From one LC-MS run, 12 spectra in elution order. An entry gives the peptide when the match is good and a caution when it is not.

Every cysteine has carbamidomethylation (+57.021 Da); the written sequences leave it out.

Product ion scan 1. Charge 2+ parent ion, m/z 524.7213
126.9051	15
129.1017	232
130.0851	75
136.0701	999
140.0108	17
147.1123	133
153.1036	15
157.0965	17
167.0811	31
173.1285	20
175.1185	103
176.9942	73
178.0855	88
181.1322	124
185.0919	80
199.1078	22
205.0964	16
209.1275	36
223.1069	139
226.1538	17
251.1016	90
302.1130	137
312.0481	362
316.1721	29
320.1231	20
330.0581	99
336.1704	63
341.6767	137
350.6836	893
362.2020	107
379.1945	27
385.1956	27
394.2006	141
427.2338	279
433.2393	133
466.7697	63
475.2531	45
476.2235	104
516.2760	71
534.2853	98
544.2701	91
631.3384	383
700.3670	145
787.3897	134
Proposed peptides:
1. YSS[+79.9663]PTAGSAK - 0.99
Annotation: y_1 at 147.1123, y_4 at 362.2020, y_5 at 433.2393, y_6 at 534.2853, y_7 at 631.3384, y_7++ at 316.1721, b_2 at 251.1016, y_1-H2O at 129.1017, y_1-NH3 at 130.0851, y_6-H2O at 516.2760, y_8-H3PO4++ at 350.6836, y_9-H3PO4 at 787.3897, y_9-H3PO4++ at 394.2006, b_3-H3PO4 at 320.1231, a_2 at 223.1069, internal PT at 199.1078

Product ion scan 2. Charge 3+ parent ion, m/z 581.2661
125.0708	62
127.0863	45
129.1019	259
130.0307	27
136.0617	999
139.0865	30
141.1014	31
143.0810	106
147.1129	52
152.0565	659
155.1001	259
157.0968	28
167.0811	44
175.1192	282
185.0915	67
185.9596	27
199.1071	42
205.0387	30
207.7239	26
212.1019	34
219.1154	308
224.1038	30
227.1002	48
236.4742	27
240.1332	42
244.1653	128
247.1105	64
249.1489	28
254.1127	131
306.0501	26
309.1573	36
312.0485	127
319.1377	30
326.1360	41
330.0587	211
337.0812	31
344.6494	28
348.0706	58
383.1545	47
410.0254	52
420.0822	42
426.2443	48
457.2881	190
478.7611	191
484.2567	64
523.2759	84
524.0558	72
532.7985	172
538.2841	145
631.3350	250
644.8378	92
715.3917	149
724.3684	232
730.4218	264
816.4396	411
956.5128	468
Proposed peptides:
1. S[+79.9663]PSEPAHPEATTPGKR - 0.65
2. SPS[+79.9663]EPAHPEATTPGKR - 0.25
Same sequence; the site is what is uncertain.
Annotation for the first candidate: y_1 at 175.1192, y_4 at 457.2881, y_7 at 730.4218, y_9 at 956.5128, y_9++ at 478.7611, y_12++ at 631.3350, y_10-H2O++ at 538.2841, b_2-H3PO4 at 167.0811, b_3-H3PO4 at 254.1127, b_4-H3PO4 at 383.1545

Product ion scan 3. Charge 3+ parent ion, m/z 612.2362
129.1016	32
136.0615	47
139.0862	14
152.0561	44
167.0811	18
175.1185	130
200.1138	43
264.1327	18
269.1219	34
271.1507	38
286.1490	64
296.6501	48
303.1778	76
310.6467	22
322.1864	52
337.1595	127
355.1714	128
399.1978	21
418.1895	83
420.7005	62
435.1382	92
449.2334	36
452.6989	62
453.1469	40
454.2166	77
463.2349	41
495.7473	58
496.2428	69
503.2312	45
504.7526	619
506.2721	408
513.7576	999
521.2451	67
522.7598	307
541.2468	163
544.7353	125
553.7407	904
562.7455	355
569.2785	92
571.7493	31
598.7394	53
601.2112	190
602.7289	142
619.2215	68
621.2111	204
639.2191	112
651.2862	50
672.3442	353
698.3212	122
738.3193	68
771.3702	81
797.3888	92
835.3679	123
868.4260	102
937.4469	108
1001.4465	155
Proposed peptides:
1. RNS[+79.9663]NSPPS[+79.9663]PSSM[+15.9949]NQR - 0.90
2. RNSNS[+79.9663]PPS[+79.9663]PSSM[+15.9949]NQR - 0.10
Same sequence; the site is what is uncertain.
Annotation for the first candidate: y_1 at 175.1185, y_2 at 303.1778, y_5 at 651.2862, y_6 at 738.3193, y_7 at 835.3679, y_7++ at 418.1895, y_10++ at 598.7394, b_2 at 271.1507, b_5 at 639.2191, y_2-NH3 at 286.1490, y_7-CH4SO at 771.3702, y_8-H3PO4++ at 452.6989, y_9-H3PO4 at 1001.4465, b_4-H3PO4 at 454.2166, b_5-H3PO4 at 541.2468, b_5-H2O at 621.2111

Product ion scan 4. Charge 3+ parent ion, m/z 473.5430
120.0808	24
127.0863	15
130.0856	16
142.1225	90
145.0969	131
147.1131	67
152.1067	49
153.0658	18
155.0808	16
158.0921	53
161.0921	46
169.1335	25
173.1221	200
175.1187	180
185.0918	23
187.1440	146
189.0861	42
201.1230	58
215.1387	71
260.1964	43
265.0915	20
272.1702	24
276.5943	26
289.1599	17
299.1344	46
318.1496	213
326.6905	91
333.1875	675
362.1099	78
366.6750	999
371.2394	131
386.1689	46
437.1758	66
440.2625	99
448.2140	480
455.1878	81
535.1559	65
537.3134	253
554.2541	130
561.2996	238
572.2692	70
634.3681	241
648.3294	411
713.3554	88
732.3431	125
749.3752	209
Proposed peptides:
1. T[+79.9663]ASGSSVTSLDGTR - 0.50
2. TAS[+79.9663]GSSVTSLDGTR - 0.30
3. TASGS[+79.9663]SVTSLDGTR - 0.10
4. TASGSS[+79.9663]VTSLDGTR - 0.10
Same sequence; the site is what is uncertain.
Annotation for the first candidate: y_1 at 175.1187, y_3 at 333.1875, y_4 at 448.2140, y_5 at 561.2996, y_6 at 648.3294, y_7 at 749.3752, y_1-NH3 at 158.0921, y_7-NH3++ at 366.6750, b_2-H3PO4 at 155.0808, b_4-H3PO4 at 299.1344, b_5-H3PO4 at 386.1689, b_7-H3PO4 at 572.2692, internal TS-CO at 161.0921, internal TS at 189.0861, internal VT at 201.1230

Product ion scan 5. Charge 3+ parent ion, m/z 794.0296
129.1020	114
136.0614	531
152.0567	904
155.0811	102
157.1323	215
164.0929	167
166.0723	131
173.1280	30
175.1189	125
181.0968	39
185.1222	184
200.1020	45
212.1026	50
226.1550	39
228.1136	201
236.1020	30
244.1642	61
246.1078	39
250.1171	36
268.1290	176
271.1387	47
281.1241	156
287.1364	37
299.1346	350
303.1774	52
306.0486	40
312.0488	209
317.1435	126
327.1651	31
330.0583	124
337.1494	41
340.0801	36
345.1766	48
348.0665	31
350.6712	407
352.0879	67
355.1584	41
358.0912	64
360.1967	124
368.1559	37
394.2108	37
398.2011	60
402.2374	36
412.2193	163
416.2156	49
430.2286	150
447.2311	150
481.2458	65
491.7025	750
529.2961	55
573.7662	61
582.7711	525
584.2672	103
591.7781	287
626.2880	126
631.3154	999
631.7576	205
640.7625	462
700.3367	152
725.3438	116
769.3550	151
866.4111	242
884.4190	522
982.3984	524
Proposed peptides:
1. ALSSAVQASPTSPGGSPSS[+79.9663]PSSGQR - 0.90
Annotation: y_1 at 175.1189, y_2 at 303.1774, y_3 at 360.1967, y_4 at 447.2311, y_6 at 631.3154, y_9 at 982.3984, y_9++ at 491.7025, y_13++ at 640.7625, b_5 at 430.2286, b_6 at 529.2961, y_7-H3PO4 at 700.3367, y_7-H3PO4++ at 350.6712, y_9-H3PO4 at 884.4190, y_13-H3PO4++ at 591.7781, y_13-H2O++ at 631.7576, b_5-H2O at 412.2193, a_2 at 157.1323, a_3 at 244.1642, a_5 at 402.2374, internal PG at 155.0811, internal QA at 200.1020, internal PGG at 212.1026, internal SSA at 246.1078, internal QAS at 287.1364, internal SPGG at 299.1346, internal SSAV at 345.1766, internal PSS[+79.9663] at 352.0879

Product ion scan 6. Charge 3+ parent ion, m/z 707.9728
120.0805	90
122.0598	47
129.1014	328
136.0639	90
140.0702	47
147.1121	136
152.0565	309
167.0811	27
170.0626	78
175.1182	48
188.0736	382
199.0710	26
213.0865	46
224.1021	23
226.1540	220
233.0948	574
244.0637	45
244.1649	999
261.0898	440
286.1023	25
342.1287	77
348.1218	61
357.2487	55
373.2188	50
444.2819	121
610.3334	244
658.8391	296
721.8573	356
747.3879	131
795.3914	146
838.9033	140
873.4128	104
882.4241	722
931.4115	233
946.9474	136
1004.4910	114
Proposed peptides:
1. MESSFGS[+79.9663]PSKQESSESLPK - 0.98
Annotation: y_1 at 147.1121, y_2 at 244.1649, y_3 at 357.2487, y_4 at 444.2819, y_7 at 747.3879, y_9 at 1004.4910, y_12++ at 658.8391, y_17++ at 931.4115, b_2 at 261.0898, b_3 at 348.1218, y_1-H2O at 129.1014, y_2-H2O at 226.1540, y_14-H3PO4++ at 721.8573, y_15-H3PO4++ at 795.3914, y_16-H3PO4++ at 838.9033, y_17-H3PO4++ at 882.4241, y_18-H3PO4++ at 946.9474, a_2 at 233.0948, imm(F) at 120.0805

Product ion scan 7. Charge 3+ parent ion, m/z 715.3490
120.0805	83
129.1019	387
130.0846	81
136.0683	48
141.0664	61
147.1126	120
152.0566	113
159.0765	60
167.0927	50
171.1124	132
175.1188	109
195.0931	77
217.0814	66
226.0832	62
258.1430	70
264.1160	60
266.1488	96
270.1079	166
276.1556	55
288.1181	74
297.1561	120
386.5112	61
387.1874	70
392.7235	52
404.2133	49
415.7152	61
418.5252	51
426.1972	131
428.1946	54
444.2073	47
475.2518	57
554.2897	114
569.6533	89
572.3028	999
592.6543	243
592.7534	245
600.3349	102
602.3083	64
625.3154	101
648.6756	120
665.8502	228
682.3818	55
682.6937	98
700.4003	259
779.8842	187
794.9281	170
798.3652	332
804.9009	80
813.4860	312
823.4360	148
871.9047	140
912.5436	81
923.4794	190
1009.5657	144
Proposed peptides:
1. ASELGHS[+79.9663]LNENVLKPAQEK - 0.99
Annotation: y_1 at 147.1126, y_2 at 276.1556, y_3 at 404.2133, y_4 at 475.2518, y_5 at 572.3028, y_6 at 700.4003, y_7 at 813.4860, y_8 at 912.5436, b_2 at 159.0765, b_3 at 288.1181, y_1-H2O at 129.1019, y_1-NH3 at 130.0846, y_2-H2O at 258.1430, y_3-NH3 at 387.1874, y_5-H2O at 554.2897, y_6-H2O at 682.3818, y_9-NH3 at 1009.5657, y_14-H3PO4++ at 794.9281, y_15-H3PO4++ at 823.4360, b_2-H2O at 141.0664, b_3-H2O at 270.1079, p-H3PO4+++ at 682.6937, internal LG at 171.1124, internal SE at 217.0814, internal PAQ at 297.1561, internal PAQE at 426.1972

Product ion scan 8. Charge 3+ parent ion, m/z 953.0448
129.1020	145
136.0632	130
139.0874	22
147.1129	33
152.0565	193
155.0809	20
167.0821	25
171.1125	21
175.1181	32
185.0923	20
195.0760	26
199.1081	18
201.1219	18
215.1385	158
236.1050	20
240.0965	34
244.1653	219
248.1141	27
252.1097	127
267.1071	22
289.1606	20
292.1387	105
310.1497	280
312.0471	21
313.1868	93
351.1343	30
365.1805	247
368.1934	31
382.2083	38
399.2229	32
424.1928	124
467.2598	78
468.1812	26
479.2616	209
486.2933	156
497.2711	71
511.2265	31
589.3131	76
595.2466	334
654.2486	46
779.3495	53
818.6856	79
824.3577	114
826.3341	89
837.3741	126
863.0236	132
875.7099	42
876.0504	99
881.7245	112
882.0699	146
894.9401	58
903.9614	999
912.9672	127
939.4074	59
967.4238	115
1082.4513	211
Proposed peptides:
1. TAHNSEADLEES[+79.9663]FNEHELEPSS[+79.9663]PK - 0.85
Annotation: y_1 at 147.1129, y_2 at 244.1653, y_5 at 595.2466, y_7 at 837.3741, b_3 at 310.1497, b_4 at 424.1928, b_5 at 511.2265, b_8 at 826.3341, b_9 at 939.4074, y_1-H2O at 129.1020, y_3-H3PO4 at 313.1868, y_5-H3PO4 at 497.2711, y_16-H3PO4++ at 967.4238, b_2-H2O at 155.0809, b_3-H2O at 292.1387, internal HNSE at 468.1812

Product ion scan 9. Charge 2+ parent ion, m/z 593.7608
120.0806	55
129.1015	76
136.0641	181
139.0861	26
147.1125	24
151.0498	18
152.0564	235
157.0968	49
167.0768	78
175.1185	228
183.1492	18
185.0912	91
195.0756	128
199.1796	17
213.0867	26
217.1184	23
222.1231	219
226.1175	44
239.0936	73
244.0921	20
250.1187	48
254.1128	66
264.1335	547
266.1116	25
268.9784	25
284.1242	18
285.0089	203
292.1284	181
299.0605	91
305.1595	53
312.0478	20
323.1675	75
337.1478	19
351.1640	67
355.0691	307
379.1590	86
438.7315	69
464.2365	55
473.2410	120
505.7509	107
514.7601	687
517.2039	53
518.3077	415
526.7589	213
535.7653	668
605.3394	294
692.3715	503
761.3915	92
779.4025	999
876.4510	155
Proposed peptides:
1. [+42.0106]-TS[+79.9663]PSSSPVFR - 0.95
Annotation: y_1 at 175.1185, y_4 at 518.3077, y_5 at 605.3394, y_6 at 692.3715, y_7 at 779.4025, y_8 at 876.4510, y_8++ at 438.7315, y_2-NH3 at 305.1595, y_7-H2O at 761.3915, y_9-H3PO4++ at 473.2410, b_2-H3PO4 at 213.0867, imm(F) at 120.0806

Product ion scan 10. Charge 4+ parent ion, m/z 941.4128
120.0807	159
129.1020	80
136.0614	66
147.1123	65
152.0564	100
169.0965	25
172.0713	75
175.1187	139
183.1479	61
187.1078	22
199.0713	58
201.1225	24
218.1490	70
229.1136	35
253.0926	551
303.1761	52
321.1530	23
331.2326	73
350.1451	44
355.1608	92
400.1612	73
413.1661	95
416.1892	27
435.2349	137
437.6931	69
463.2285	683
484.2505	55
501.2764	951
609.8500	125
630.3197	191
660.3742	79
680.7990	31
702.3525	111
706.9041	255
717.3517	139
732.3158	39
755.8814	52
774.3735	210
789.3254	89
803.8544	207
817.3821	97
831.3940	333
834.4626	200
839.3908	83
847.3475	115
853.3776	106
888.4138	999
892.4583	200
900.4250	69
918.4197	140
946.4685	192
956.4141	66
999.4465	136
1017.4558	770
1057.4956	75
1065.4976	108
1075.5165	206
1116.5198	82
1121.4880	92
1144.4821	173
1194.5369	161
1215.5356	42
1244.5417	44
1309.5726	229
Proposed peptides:
1. NGGS[+79.9663]FEDDLSLGAEANHLHESDAQIENCNNILAK - 0.20
2. NGGSFEDDLSLGAEANHLHES[+79.9663]DAQIENCNNILAK - 0.20
3. NGGSFEDDLS[+79.9663]LGAEANHLHESDAQIENCNNILAK - 0.15
Same sequence; the site is what is uncertain.
Annotation for the first candidate: y_1 at 147.1123, y_2 at 218.1490, y_3 at 331.2326, y_8 at 946.4685, y_9 at 1075.5165, b_2 at 172.0713, y_1-H2O at 129.1020, y_2-NH3 at 201.1225, imm(F) at 120.0807

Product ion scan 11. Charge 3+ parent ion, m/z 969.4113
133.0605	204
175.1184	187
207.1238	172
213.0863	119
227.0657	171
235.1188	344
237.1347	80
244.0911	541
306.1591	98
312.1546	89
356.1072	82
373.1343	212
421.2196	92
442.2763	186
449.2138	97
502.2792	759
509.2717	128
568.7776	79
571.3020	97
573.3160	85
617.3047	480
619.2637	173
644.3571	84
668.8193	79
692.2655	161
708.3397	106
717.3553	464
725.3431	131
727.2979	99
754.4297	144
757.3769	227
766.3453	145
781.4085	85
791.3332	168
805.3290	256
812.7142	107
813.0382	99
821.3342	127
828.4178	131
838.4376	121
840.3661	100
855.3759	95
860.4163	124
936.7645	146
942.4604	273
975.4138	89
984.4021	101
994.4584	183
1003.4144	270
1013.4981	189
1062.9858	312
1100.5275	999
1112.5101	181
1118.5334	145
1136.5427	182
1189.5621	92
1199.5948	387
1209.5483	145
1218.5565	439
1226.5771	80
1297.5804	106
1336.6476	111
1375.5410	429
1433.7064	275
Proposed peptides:
1. DQEPDVHYDFEPHVSANAWS[+79.9663]PVMR - 0.99
Annotation: y_1 at 175.1184, y_2 at 306.1591, y_4 at 502.2792, y_11 at 1297.5804, y_13++ at 766.3453, b_2 at 244.0911, b_3 at 373.1343, b_7 at 821.3342, b_8 at 984.4021, b_11 at 1375.5410, b_13++ at 805.3290, y_5-H3PO4 at 571.3020, y_6-H3PO4 at 757.3769, y_7-H3PO4 at 828.4178, y_8-H3PO4 at 942.4604, y_9-H3PO4 at 1013.4981, y_10-H3PO4 at 1100.5275, y_11-H3PO4 at 1199.5948, y_12-H3PO4 at 1336.6476, y_13-H3PO4 at 1433.7064, y_13-H3PO4++ at 717.3553, y_17-H3PO4++ at 994.4584, y_18-H3PO4++ at 1062.9858, y_19-H3PO4++ at 1112.5101, y_21-H3PO4++ at 1218.5565, b_2-NH3 at 227.0657, b_3-NH3 at 356.1072, internal PH-CO at 207.1238, internal PD at 213.0863, internal PH at 235.1188, internal VH at 237.1347, internal PDV at 312.1546, internal PHVS at 421.2196, internal PDVH at 449.2138, internal PDVHYD at 727.2979

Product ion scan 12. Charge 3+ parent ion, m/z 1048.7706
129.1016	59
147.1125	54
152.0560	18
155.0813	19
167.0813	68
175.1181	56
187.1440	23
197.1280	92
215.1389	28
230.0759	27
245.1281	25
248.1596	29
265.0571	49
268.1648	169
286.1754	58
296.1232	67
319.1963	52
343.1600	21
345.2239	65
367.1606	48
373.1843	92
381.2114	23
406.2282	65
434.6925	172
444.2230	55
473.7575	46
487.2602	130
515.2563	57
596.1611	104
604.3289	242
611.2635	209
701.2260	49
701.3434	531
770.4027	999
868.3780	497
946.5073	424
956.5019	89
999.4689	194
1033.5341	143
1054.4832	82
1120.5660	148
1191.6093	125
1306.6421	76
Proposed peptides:
1. LTALNDS[+79.9663]SLDLSMDSDNSMSVPS[+79.9663]PTSATK - 0.30
2. LTALNDSS[+79.9663]LDLSMDSDNSMSVPS[+79.9663]PTSATK - 0.20
3. LTALNDSSLDLSMDSDNS[+79.9663]MSVPS[+79.9663]PTSATK - 0.15
4. LTALNDSSLDLS[+79.9663]MDSDNSMSVPS[+79.9663]PTSATK - 0.10
Same sequence; the site is what is uncertain.
Annotation for the first candidate: y_1 at 147.1125, y_2 at 248.1596, y_3 at 319.1963, y_4 at 406.2282, y_6 at 604.3289, y_8 at 868.3780, y_8++ at 434.6925, y_10 at 1054.4832, b_2 at 215.1389, b_3 at 286.1754, y_1-H2O at 129.1016, y_8-H3PO4 at 770.4027, y_10-H3PO4 at 956.5019, b_2-H2O at 197.1280, b_3-H2O at 268.1648, a_2 at 187.1440, internal ND at 230.0759, internal PS[+79.9663] at 265.0571, internal LND at 343.1600

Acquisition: Sample species: Homo sapiens. Conditions of this sample: material: cancer cell line. Digestion: trypsin. Spectra from Q Exactive Plus.